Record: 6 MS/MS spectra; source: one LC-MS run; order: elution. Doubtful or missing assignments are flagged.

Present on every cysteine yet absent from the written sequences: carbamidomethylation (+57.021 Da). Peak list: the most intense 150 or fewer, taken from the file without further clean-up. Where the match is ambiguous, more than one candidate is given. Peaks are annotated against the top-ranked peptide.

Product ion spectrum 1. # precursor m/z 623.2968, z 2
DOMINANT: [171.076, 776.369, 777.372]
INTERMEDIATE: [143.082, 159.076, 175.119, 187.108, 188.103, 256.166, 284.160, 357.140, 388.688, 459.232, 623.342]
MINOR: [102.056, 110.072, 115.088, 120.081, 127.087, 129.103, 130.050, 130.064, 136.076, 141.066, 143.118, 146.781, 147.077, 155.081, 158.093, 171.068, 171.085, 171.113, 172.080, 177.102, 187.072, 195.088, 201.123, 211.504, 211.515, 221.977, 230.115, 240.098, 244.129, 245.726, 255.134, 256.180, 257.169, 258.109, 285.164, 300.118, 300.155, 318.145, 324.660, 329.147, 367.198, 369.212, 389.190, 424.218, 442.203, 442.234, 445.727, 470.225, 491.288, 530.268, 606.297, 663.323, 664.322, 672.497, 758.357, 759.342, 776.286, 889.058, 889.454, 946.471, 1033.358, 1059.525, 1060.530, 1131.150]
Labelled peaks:
776.369 y7
171.076 int. P[+15.9949]G
777.372 y7+i
284.160 int. P[+15.9949]GI
459.232 y4
388.688 y7(2+)
143.082 int. P[+15.9949]G-28
175.119 y1
159.076 a2
357.140 b4
1059.525 y10
470.225 b5
120.081 imm F
663.323 y6
759.342 y7-17
187.072 b2
143.118 int. GI-28
389.190 y7(2+)+i
442.203 y4-17
172.080 int. P[+15.9949]G+i
285.164 int. P[+15.9949]GI+i
1060.530 y10+i
606.297 y5
102.056 imm E
300.118 b3
664.322 y6+i
889.454 y8
946.471 y9
318.145 int. P[+15.9949]GF
158.093 y1-17
530.268 y10(2+)
171.113 int. GI
329.147 a4
Likeliest peptide: GEP[+15.9949]GIP[+15.9949]GFP[+15.9949]GNR
Assignment confidence: 75%

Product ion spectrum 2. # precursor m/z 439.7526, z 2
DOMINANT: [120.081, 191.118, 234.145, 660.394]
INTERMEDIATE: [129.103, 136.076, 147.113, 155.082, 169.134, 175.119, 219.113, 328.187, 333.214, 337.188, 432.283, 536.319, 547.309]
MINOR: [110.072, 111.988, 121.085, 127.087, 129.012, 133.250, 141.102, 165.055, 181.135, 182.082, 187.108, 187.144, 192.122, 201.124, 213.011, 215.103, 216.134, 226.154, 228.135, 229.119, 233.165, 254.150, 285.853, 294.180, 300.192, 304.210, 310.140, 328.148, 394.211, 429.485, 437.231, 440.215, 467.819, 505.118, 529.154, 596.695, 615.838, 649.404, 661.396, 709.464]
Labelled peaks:
120.081 imm F
191.118 a2
234.145 y2
660.394 y6
328.187 int. LDV
547.309 y5
219.113 b2
333.214 y3
147.113 y1
129.103 y1-18
432.283 y4
229.119 int. LD
216.134 y2-18
201.124 int. LD-28
121.085 imm F+i
192.122 a2+i
215.103 int. DV
187.108 int. VS
661.396 y6+i
Likeliest peptide: AFLDVVSK
Assignment confidence: 99%

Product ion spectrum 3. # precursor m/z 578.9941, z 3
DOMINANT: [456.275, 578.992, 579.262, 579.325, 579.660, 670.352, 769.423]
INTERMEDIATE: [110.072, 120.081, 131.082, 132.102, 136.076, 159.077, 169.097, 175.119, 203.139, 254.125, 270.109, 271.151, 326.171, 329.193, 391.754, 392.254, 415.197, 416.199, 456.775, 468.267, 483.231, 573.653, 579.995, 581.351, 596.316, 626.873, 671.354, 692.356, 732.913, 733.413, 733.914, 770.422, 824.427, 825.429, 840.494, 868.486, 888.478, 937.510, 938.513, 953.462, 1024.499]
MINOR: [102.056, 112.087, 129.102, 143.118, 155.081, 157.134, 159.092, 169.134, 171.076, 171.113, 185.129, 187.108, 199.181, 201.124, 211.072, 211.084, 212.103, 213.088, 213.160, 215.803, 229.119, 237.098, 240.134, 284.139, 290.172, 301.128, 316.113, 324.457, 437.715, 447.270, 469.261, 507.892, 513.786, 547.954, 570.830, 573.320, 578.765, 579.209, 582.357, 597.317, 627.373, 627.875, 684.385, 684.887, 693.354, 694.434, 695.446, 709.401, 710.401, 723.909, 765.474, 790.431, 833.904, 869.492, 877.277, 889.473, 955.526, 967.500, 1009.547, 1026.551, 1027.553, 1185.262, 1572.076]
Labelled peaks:
579.325 parent(3+)+i
578.992 parent(3+)
456.275 y8(2+)
579.660 parent(3+)+2i
824.427 b7
732.913 y13(2+)
733.413 y13(2+)+i
391.754 y7(2+)
483.231 b4
456.775 y8(2+)+i
329.193 y3
254.125 b2-17
626.873 y11(2+)
596.316 b5
271.151 b2
175.119 y1
579.995 parent(3+)+3i
581.351 y5-17
392.254 y7(2+)+i
573.653 parent-17(3+)+i
468.267 y4-17
953.462 b8
1024.499 b9
733.914 y13(2+)+2i
825.429 b7+i
326.171 int. PDL
627.373 y11(2+)+i
213.088 int. PD
573.320 parent-17(3+)
627.875 y11(2+)+2i
157.134 int. AL-28
102.056 imm E
765.474 y7-17
1009.547 y9-17
694.434 y6-17
597.317 b5+i
582.357 y5-17+i
709.401 b6
447.270 y8-18(2+)
185.129 int. AL
684.887 y12(2+)+i
513.786 y9(2+)
112.087 imm R-17
684.385 y12(2+)
229.119 int. DL
201.124 int. DL-28
710.401 b6+i
316.113 int. DEA
723.909 y13-18(2+)
155.081 int. PG
Likeliest peptide: NRPDLIDEALLRPGR
Assignment confidence: 99%

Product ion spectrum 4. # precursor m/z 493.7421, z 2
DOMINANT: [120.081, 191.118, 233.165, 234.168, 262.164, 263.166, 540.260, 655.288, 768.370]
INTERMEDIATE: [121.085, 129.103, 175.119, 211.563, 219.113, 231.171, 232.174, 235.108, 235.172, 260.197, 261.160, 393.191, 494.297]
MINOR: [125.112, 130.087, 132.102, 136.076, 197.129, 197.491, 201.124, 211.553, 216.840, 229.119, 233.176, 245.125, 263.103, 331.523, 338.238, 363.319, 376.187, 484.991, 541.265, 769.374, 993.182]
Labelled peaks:
120.081 imm F
191.118 a2
655.288 y5
540.260 y4
768.370 y6
233.165 int. FI-28
219.113 b2
261.160 int. FI
175.119 y1
121.085 imm F+i
235.108 int. DF-28
393.191 y3
769.374 y6+i
541.265 y4+i
263.103 int. DF
245.125 y2-17
229.119 int. ID
376.187 int. FID
201.124 int. ID-28
Likeliest peptide: AFIDFMSR
Assignment confidence: 99%

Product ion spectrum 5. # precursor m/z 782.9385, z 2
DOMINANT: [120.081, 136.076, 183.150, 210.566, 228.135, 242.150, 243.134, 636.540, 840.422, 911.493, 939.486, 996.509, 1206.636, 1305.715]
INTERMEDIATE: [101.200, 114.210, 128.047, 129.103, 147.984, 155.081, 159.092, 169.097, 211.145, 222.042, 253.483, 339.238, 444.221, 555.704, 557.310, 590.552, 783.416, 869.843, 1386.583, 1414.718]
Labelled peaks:
939.486 b9
243.134 y2-17
996.509 b10
911.493 a9
228.135 int. AVG
242.150 y2-18
1206.636 b12
840.422 b8
1305.715 b13
444.221 b4
557.310 b5
Likeliest peptide: RSAELPDAVGPIVQL
Assignment confidence: 99%

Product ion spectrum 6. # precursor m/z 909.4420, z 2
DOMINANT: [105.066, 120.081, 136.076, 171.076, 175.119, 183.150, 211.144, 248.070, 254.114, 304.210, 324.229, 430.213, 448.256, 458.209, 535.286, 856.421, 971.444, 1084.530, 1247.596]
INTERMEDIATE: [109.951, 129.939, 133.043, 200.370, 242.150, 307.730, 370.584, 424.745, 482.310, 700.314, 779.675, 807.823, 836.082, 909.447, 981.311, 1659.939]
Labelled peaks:
211.144 int. PL
183.150 int. PL-28
971.444 y9
448.256 y4
120.081 imm F
324.229 int. PLI
248.070 b2
136.076 imm Y
1247.596 y11
856.421 y8
1084.530 y10
458.209 b4
535.286 y5
430.213 a4
909.447 parent(2+)
133.043 imm C(cam)
Likeliest peptide: SCPLIYLDGYTSPGFK
Assignment confidence: 99%

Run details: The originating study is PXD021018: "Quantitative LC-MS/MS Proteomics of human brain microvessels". organism=Homo sapiens. Label-free quantitative proteomics of microvessels isolated from human brain samples to measure drug-metabolizing enzymes, transporters and other proteins for use in physiologically based pharmacokinetic models. The samples are individual donor brains. Experimental condition: material: brain microvessels; extract: tryptic peptides (FASP). Enzyme: trypsin. The fragmentation method was HCD, and the measurements were made on Q Exactive HF.